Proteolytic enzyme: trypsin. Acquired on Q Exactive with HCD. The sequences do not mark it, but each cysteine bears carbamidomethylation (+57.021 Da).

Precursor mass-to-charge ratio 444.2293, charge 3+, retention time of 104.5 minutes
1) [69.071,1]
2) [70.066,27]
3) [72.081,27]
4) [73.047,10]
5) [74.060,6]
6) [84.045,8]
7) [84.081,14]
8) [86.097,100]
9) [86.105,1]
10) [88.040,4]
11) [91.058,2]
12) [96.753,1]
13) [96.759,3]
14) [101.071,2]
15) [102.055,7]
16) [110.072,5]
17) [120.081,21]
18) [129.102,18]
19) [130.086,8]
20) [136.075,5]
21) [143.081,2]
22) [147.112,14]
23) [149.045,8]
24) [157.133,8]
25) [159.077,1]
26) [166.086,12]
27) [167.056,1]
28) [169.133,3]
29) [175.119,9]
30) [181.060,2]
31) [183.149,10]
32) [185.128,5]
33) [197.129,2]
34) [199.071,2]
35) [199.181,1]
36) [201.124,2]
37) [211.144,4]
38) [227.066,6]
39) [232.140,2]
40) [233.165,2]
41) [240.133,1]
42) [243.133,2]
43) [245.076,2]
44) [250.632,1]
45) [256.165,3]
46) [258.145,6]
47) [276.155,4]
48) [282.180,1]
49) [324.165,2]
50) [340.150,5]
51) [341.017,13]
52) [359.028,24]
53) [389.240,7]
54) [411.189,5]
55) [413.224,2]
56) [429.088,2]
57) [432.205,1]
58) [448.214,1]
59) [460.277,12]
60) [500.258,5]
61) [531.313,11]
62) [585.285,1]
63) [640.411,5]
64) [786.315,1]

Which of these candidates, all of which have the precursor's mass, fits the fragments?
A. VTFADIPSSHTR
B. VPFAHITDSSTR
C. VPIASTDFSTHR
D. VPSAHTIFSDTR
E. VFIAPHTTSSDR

Answer: C, VPIASTDFSTHR.

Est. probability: 98%
Matched peaks:
| m/z | ion |
|---|---|
| 86.10 | Imm-L/I |
| 72.08 | Imm-V |
| 70.07 | Imm-P |
| 120.08 | Imm-F |
| 183.15 | internal-PI-CO |
| 175.12 | y1 |
| 157.13 | internal-IA-CO |
| 74.06 | Imm-T |
| 110.07 | Imm-H |
| 500.26 | y4 |
| 185.13 | internal-IA |
| 211.14 | internal-PI |
| 88.04 | Imm-D |
| 169.13 | a2 |
| 324.17 | y5++ |
| 197.13 | b2 |
| 413.22 | y3 |
| 250.63 | y4++ |
| 432.21 | y7++ |
| 159.08 | internal-AS |
| 282.18 | internal-PIA |
| 585.29 | internal-PIASTD |